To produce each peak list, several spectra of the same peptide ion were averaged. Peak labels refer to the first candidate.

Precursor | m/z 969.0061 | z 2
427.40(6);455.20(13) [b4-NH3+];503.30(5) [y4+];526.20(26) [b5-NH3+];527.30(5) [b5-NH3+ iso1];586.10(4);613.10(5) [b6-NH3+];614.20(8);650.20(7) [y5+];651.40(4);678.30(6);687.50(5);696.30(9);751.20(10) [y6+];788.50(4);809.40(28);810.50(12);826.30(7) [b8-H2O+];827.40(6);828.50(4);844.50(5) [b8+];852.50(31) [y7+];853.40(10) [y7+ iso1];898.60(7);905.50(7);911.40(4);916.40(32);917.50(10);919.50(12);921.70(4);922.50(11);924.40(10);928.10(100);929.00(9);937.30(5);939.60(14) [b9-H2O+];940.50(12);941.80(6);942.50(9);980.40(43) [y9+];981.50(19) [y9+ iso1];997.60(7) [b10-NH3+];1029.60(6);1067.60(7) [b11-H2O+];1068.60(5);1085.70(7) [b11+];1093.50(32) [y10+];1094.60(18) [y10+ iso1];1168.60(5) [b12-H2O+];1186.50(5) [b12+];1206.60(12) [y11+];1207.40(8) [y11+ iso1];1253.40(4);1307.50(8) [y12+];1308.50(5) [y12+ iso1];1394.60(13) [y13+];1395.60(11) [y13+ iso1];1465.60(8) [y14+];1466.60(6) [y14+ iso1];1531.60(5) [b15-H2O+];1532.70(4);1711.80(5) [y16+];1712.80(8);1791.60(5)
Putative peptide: QPFVASTLLGATTM[Oxidation]DQLK
Probability: 99%
Theoretical neutral mass: 1935.9976 Da | Backbone bonds with an ion: 11 of 17 | Source protein: Protein tas (tas, P0A9T4) | Location: 299-316 | Species: Escherichia coli | Residues whose order the peaks leave open: Q1-P2, F3-V4, G10-A11, D15-K18

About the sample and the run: The sample analysed here came from Escherichia coli. Method used for fragmentation: CID. Expect fragment mass errors of up to 0.5 m/z.